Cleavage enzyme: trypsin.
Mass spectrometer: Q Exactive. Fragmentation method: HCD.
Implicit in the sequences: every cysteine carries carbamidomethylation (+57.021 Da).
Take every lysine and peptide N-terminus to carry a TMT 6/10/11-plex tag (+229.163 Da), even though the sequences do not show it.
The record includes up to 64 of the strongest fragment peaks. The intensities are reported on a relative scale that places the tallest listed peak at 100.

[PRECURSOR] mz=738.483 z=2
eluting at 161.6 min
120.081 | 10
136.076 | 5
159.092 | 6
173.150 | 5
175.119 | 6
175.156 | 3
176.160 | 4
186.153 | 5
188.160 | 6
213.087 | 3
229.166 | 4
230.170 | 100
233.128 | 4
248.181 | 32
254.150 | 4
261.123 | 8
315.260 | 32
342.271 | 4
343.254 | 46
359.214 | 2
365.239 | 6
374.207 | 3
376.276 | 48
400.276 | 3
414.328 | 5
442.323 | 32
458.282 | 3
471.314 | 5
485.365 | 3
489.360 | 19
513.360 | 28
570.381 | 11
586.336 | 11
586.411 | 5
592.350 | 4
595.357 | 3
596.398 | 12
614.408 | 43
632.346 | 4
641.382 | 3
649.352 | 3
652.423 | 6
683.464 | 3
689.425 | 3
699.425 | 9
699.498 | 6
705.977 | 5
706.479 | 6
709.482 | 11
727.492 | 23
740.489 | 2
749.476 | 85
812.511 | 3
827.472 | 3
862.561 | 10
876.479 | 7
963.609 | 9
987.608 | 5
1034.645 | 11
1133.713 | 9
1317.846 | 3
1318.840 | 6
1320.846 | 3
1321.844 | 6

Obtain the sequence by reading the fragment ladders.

Converting the precursor at m/z 738.483 (2+) to neutral mass gives 1474.951 Da.

y ions: C-terminus first, starting mass water plus a proton (19.018):
y1 376.276: +357.258 = K(+229.16)
y2 489.360: +113.084 = L/I
y3 652.423: +163.063 = Y
y4 749.476: +97.053 = P
y5 862.561: +113.085 = L/I
y6 963.609: +101.048 = T
y7 1034.645: +71.036 = A
y8 1133.713: +99.068 = V
Gap from the last y ion to MH+: 342.25 = L/I with the terminal +229.16

The b ions, taken from the N-terminus, build up from a proton (1.007):
b1 343.254: +342.247 = L/I with the terminal +229.16
b2 442.323: +99.069 = V
b3 513.360: +71.037 = A
b4 614.408: +101.048 = T
b5 727.492: +113.084 = L/I
b7 987.608: +260.116 = a gap that could be L/I + M(+15.99), or P + Y
Step from the last b ion to MH+ less water: 470.34 = a gap that could be K(+229.16) + L/I

We match the spectrum to IVATLPYIK, calculated mass 1474.953 Da. The mass differences alone cannot distinguish L from I.

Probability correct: 99%
Fragment matches: 136.08 = immonium Y, 230.17 = cleaved tag, 233.13 = int PY-CO, 261.12 = int PY, 315.26 = a1, 343.25 = b1, 374.21 = int LPY, 376.28 = y1, 414.33 = a2, 442.32 = b2, 485.37 = a3, 489.36 = y2, 513.36 = b3, 586.41 = a4, 596.40 = b4-H2O, 614.41 = b4, 652.42 = y3, 699.50 = a5, 709.48 = b5-H2O, 727.49 = b5, 749.48 = y4, 862.56 = y5, 963.61 = y6, 987.61 = b7, 1034.65 = y7, 1133.71 = y8